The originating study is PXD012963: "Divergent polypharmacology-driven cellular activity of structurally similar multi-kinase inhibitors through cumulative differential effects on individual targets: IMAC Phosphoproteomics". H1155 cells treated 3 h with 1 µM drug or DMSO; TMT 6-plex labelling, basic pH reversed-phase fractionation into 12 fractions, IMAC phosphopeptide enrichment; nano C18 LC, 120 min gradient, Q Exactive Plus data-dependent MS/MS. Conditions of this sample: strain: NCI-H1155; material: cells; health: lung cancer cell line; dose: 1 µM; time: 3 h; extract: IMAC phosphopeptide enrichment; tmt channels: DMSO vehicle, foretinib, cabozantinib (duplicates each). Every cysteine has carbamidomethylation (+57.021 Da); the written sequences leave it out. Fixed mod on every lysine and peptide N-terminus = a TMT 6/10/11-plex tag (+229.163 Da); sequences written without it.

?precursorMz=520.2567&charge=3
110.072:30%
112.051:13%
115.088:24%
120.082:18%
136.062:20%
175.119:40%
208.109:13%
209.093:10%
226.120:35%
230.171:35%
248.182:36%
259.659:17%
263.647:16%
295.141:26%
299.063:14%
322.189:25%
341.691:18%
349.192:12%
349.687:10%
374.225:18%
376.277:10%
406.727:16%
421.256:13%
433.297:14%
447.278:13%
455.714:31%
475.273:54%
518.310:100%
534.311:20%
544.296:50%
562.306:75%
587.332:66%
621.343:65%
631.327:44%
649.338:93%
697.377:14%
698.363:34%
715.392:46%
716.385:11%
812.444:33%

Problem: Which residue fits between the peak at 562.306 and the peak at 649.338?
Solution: Subtraction gives 87.032, which matches the residue mass of serine (S) (87.032).

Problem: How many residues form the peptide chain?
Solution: Residues: 12.

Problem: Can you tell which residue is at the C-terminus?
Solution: Arginine, written R.

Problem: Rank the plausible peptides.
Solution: SGTSSPQS[Phospho]PVFR
Posterior probability: 99%
Other candidates: -

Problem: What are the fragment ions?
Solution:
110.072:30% unassigned
112.051:13% unassigned
115.088:24% unassigned
120.082:18% imm. F
136.062:20% unassigned
175.119:40% y1
208.109:13% unassigned
209.093:10% unassigned
226.120:35% int. PQ
230.171:35% cleaved tag
248.182:36% unassigned
259.659:17% y4^2+
263.647:16% unassigned
295.141:26% unassigned
299.063:14% unassigned
322.189:25% y2
341.691:18% unassigned
349.192:12% unassigned
349.687:10% unassigned
374.225:18% b2
376.277:10% unassigned
406.727:16% y7-H3PO4^2+
421.256:13% y3
433.297:14% unassigned
447.278:13% a3
455.714:31% y7^2+
475.273:54% b3
518.310:100% y4
534.311:20% a4
544.296:50% b4-H2O
562.306:75% b4
587.332:66% y5-H3PO4
621.343:65% a5
631.327:44% b5-H2O
649.338:93% b5
697.377:14% unassigned
698.363:34% unassigned
715.392:46% y6-H3PO4
716.385:11% y6-H3PO4 iso1
812.444:33% y7-H3PO4